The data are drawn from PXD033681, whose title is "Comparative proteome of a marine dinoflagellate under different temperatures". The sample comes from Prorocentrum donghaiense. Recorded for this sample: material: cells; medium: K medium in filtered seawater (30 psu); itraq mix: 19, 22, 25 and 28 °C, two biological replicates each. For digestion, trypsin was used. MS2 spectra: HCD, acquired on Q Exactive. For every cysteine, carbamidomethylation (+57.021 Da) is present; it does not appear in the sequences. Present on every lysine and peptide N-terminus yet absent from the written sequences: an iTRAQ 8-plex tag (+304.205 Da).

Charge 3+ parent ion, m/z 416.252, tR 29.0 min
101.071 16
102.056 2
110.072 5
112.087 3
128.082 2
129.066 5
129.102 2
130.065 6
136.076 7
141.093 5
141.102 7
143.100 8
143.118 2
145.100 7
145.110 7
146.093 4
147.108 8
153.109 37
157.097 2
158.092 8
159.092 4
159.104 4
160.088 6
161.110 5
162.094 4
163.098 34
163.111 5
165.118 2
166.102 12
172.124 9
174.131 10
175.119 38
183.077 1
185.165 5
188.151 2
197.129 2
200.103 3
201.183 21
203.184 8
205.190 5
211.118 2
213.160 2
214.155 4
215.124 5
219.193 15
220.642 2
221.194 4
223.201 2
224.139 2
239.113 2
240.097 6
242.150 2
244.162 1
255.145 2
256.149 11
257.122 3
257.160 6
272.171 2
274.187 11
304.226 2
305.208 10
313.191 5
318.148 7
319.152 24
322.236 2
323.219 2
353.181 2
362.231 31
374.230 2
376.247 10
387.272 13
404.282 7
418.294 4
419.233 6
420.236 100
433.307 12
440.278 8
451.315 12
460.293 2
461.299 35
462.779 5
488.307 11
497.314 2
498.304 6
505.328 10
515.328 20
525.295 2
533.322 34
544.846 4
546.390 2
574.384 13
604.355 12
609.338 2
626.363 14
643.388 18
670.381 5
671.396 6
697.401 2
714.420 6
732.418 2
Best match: DLAQQLVR
How sure: 99%
Runners-up: none found
Formula: C47[13C]7H95N16[15N]O16
Backbone bonds with an ion: 7 of 7
Source protein: Arginine biosynthesis bifunctional protein ArgJ, mitochondrial (PCOR1329_LOCUS8792, A0ABN9Q8D0)
Protein positions: 1070-1077
Stretches of unproven order: none
Matched peaks: 175.119 is y1 +R, 274.187 is y2 +V, 387.272 is y3 +L, 515.328 is y4 +Q, 643.388 is y5 +Q, 714.420 is y6 +A, 420.236 is b1 +D, 533.322 is b2 +L, 604.355 is b3 +A, 732.418 is b4 +Q, 158.092 is y1-17, 257.160 is y2-17, 498.304 is y4-17, 626.363 is y5-17, 697.401 is y6-17, 505.328 is a2, 101.071 is immonium Q, 112.087 is immonium R-17